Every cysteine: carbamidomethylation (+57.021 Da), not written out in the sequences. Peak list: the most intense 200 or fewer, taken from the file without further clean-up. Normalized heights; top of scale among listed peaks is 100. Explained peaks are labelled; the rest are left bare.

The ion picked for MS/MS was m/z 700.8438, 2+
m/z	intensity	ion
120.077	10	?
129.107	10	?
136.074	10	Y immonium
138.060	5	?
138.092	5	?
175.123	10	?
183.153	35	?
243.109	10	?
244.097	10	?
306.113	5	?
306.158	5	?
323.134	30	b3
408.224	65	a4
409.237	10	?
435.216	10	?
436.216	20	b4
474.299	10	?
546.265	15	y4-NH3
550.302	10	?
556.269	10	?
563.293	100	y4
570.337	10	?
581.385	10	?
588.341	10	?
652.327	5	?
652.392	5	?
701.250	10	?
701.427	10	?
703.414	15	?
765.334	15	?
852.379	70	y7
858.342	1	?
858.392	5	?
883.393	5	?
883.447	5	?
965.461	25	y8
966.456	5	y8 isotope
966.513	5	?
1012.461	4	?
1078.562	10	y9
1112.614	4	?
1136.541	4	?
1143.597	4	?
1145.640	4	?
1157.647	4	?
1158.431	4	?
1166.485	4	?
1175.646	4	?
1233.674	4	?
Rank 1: [Gln->pyro-Glu]-QNPILSSDPYQR
Confidence: probable
Other contenders: n/a
PTMs: cyclisation to pyroglutamate on the N-terminus; Chemical formula: C61H93N17O21; Calculated mass: 1399.6732 Da; Precursor mass error: -0.1 ppm; Intensity explained: 53%; Bond coverage: 4 of 11; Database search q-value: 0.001; Measured neutral mass: 1399.673 Da; Order taken from the database: Q1-P3, S6-D8, P9-R12

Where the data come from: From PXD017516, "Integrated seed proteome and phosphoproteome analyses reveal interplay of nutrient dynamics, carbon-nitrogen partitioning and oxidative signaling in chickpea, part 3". The biological source of the sample is Cicer arietinum. Phosphoproteome study of chickpea seeds across three sequential developmental phases (nutrient synthesis, accumulation and utilization), spanning the photoheterotrophic developing seed to mature and germinating seeds. TiO2-enriched phosphopeptides from each phase were analysed in triplicate. Protease: trypsin. Run on TripleTOF 6600.